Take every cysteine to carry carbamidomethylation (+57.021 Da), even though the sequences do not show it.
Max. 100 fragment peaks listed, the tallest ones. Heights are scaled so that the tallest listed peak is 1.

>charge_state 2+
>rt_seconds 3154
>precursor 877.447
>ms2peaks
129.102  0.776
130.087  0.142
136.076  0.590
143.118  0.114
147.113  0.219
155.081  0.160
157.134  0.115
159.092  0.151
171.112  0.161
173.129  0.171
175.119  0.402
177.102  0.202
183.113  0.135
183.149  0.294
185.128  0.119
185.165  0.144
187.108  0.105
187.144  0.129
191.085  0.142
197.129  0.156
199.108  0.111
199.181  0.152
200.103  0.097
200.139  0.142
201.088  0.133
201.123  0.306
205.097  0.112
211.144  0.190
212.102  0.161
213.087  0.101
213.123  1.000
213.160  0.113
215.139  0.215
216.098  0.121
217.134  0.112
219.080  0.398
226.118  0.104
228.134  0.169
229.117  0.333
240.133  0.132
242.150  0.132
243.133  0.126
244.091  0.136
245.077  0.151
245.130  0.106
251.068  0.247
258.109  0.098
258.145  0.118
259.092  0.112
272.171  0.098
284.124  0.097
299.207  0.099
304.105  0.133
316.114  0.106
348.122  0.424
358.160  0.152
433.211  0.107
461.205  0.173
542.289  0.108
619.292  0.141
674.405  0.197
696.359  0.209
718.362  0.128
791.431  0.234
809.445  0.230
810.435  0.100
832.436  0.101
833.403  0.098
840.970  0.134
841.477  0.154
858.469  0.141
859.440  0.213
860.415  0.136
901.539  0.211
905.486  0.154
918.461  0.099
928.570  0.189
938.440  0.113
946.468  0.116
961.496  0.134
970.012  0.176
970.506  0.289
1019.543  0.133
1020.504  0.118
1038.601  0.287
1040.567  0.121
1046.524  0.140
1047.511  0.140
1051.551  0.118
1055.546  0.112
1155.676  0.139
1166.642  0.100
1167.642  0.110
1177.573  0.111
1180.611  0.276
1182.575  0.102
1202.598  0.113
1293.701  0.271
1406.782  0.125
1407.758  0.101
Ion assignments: y1 +K at 147.113, y6 at 696.359, y7 +L at 809.445, y9 +EI at 1051.551, y10 +E at 1180.611, y11 +L at 1293.701, y12 +I at 1406.782, b2 +M[Oxidation]A at 219.080, b3 +E at 348.122, b4 +I at 461.205, y1-H2O at 129.102, y1-NH3 at 130.087, y7-H2O at 791.431, y8-NH3 at 905.486, b2-CH4SO at 155.081, b3-CH4SO at 284.124, a2 at 191.085, a4 at 433.211, imm(Y) at 136.076
Ranked matches:
  M[Oxidation]AEILEEILGDTLYK (99%)
Chemical formula: C78H128N16O27S; From protein: Phosphoinositide phospholipase C (PMEA_00006877, A0AAU9WHW3); Position in protein: 381-395; Observed mass: 1752.879 Da; Order not shown by the fragments: M1-A2, E7-I8, G10-Y14

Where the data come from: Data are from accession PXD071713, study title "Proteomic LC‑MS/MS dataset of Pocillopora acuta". The origin of the sample is Pocillopora acuta. Sample conditions: material: whole larvae (pool of 10); time: planula larva. The protein sample was treated with trypsin for digestion. These are HCD spectra acquired on Q Exactive HF.